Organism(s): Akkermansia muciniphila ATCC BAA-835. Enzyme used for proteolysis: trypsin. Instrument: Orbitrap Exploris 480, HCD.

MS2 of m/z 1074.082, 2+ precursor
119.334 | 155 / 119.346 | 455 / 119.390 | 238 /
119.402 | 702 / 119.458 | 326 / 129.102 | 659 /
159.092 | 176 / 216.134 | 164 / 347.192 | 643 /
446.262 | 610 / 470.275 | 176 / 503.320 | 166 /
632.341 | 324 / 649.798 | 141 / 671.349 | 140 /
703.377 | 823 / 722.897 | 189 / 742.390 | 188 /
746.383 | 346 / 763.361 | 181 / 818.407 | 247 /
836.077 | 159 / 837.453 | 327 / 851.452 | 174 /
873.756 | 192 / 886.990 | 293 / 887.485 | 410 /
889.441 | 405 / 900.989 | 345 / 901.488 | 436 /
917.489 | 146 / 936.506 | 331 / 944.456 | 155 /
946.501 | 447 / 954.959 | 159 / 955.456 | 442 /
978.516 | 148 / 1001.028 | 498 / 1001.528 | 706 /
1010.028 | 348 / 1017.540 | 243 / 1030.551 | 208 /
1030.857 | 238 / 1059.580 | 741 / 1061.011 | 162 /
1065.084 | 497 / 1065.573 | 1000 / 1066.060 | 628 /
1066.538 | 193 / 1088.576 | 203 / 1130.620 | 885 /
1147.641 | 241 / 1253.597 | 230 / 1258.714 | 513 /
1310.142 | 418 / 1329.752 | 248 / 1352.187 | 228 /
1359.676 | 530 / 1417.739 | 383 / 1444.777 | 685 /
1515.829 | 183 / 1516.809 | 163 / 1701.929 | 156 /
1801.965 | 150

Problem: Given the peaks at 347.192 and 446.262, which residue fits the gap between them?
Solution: Gap of 99.070 observed, consistent with residue mass 99.068 for valine (V).

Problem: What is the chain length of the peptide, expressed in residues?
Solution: Its length is 19 residues.

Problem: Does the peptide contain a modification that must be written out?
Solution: No modification to report.

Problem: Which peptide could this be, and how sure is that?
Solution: LAERFESLLAKADAWVAEK, probability 0.99

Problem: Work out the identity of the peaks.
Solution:
mz,ion
129.10,y1-H2O
159.09,imm(W)
347.19,y3
446.26,y4
470.28,b4
632.34,y5
703.38,y6
722.90,b13^2
746.38,b6
818.41,y7
851.45,b15^2
889.44,y8
900.99,b16^2
901.49,b16^2+i
917.49,y16^2
936.51,b17^2
946.50,b8
1001.03,b18^2
1001.53,b18^2+i
1017.54,y9
1059.58,b9
1065.08,parent-H2O^2
1065.57,parent-NH3^2
1088.58,y10
1130.62,b10
1258.71,b11
1329.75,b12
1444.78,b13
1515.83,b14

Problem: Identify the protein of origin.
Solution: Methylmalonyl-CoA mutase (Amuc_1984, B2UNS9), residues 537 to 555.

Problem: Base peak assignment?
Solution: That peak, m/z 1065.573, is parent-NH3^2: the whole peptide after loss of ammonia.

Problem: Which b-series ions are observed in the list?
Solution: b4, b6, b8, b9, b10, b11, b12, b13, b14, b15, b16, b17 and b18.

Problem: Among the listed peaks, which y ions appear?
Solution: y3, y4, y5, y6, y7, y8, y9, y10 and y16.